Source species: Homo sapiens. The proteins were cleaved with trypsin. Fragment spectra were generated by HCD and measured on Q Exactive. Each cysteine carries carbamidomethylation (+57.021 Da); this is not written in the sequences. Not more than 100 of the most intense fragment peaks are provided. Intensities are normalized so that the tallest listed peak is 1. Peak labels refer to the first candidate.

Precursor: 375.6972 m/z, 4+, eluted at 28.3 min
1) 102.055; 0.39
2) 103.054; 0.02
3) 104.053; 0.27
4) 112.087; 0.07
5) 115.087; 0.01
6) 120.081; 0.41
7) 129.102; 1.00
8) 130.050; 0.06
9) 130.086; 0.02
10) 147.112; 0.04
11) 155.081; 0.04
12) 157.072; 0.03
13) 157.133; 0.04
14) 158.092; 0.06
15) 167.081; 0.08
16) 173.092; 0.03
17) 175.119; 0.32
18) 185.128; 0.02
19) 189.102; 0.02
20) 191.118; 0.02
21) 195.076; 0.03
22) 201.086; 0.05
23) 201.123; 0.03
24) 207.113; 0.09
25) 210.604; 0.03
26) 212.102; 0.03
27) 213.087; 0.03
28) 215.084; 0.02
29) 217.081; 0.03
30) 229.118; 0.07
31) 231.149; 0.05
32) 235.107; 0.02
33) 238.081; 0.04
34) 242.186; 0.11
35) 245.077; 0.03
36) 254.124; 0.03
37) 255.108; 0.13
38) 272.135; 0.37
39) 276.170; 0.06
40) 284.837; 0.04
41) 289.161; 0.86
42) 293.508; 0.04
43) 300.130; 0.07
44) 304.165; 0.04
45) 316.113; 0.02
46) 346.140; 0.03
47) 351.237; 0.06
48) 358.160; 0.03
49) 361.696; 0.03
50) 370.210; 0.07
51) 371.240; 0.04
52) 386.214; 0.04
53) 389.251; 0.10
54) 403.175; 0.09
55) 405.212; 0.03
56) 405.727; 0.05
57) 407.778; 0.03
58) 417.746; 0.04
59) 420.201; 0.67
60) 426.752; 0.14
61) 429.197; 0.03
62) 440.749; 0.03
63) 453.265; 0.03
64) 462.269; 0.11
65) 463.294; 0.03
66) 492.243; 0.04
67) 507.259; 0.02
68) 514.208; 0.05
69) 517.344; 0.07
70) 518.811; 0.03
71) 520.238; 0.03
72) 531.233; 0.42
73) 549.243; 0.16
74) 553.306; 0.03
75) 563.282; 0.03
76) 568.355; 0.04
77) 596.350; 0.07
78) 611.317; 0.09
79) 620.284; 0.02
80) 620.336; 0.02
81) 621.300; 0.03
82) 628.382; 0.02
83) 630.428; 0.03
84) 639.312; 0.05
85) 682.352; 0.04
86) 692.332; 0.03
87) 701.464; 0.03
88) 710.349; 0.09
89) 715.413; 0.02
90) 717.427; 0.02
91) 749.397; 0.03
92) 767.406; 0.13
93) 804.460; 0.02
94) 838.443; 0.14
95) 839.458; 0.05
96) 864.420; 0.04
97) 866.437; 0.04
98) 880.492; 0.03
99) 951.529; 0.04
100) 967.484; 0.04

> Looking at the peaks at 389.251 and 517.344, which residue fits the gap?
With a residue mass of 128.095, lysine (K) matches the gap of 128.093.

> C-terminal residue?
Arginine (R).

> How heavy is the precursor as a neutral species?
In daltons, 1498.760, from (m/z − 1.00728) × 4.

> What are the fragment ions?
175.119  y1
289.161  y2
420.201  y3
210.604  y3²⁺
549.243  y4
620.284  y5
242.186  b2
389.251  b3
517.344  b4
880.492  b7
440.749  b7²⁺
951.529  b8
158.092  y1-NH3
272.135  y2-NH3
403.175  y3-NH3
531.233  y4-H2O
371.240  b3-H2O
628.382  b5-H2O
715.413  b6-H2O
173.092  int(AE-CO)
201.086  int(AE)
207.113  int(SF-CO)
217.081  int(ES)
235.107  int(SF)
276.170  int(KF)
405.212  int(FKE)
492.243  int(FKES)
102.055  Imm-E
104.053  Imm-M
112.087  Imm-R-NH3
120.081  Imm-F

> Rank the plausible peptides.
IKFKESFAEMNR (0.98)
Likely also present: LDEAEQLALKGGKK, 4+, precursor 375.72. Ions: y1 147.112, b2 229.118, b3 358.160, b4 429.197, y6 630.428, y7 701.464